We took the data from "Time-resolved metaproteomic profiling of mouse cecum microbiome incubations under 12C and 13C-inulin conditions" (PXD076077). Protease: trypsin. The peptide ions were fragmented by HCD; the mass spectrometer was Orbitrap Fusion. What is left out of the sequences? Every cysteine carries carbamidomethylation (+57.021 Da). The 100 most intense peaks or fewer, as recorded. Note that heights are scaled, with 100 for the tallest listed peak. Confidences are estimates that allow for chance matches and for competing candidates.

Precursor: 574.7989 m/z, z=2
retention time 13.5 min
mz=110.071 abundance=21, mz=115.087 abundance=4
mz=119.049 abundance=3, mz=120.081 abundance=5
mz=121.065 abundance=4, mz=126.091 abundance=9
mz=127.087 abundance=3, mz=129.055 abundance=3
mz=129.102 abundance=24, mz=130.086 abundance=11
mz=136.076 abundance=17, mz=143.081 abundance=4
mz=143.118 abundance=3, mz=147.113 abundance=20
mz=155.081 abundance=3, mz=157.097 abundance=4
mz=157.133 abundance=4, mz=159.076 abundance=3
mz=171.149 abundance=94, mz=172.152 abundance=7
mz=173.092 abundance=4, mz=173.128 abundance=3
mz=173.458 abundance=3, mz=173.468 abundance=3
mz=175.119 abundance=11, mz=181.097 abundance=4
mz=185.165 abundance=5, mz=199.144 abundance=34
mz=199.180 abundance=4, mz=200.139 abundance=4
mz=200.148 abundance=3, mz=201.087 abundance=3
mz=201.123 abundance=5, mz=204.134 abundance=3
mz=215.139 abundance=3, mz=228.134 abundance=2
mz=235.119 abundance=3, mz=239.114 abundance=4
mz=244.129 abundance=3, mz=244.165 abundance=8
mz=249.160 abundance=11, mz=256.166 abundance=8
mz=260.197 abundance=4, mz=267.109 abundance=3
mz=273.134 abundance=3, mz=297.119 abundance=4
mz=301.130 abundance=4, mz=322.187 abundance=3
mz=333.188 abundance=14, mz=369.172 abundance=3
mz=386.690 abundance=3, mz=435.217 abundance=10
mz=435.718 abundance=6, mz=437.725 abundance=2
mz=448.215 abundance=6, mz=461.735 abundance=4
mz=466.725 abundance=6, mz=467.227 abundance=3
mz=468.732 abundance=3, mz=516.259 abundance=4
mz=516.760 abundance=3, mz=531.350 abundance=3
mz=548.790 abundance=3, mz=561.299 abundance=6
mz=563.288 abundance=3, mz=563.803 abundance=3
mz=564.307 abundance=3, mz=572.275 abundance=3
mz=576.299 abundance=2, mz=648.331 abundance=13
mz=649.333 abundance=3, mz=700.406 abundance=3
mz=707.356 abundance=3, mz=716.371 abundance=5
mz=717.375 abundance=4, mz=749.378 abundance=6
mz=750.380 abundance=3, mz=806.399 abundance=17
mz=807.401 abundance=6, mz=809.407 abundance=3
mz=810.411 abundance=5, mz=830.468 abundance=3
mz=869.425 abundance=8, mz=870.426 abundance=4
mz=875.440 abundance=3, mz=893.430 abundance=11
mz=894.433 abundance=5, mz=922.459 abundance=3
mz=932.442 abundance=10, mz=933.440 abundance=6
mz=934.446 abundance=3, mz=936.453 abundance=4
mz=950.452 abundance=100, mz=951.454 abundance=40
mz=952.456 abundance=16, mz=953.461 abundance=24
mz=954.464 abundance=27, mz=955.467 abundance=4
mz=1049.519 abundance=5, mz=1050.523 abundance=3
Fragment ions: 129.102: VG-CO internal | 157.097: VG internal | 159.076: GT internal | 171.149: a(2) | 172.152: a(2) isotope | 173.128: SL-CO internal | 175.119: y(1) | 199.144: b(2) | 200.148: b(2) isotope | 201.123: SL internal | 244.129: VGS internal | 256.166: b(3) | 333.188: y(3) | 448.215: y(4) | 466.725: y(10)-H2O²⁺ | 467.227: y(10)-H2O²⁺ isotope | 516.259: y(11)-H2O²⁺ | 516.760: y(11)-H2O²⁺ isotope | 561.299: y(5) | 648.331: y(6) | 649.333: y(6) isotope | 749.378: y(7) | 750.380: y(7) isotope | 806.399: y(8) | 807.401: y(8) isotope | 893.430: y(9) | 894.433: y(9) isotope | 932.442: y(10)-H2O | 933.440: y(10)-H2O isotope | 934.446: y(10)-H2O 2nd isotope | 950.452: y(10) | 951.454: y(10) isotope | 952.456: y(10) 2nd isotope | 1049.519: y(11) | 1050.523: y(11) isotope
Best hit: VVGSGTSLDSAR (confidence 99%)
Calculated monoisotopic mass: 1147.5833 Da; Explained intensity: 58%; Bond coverage: 10 of 11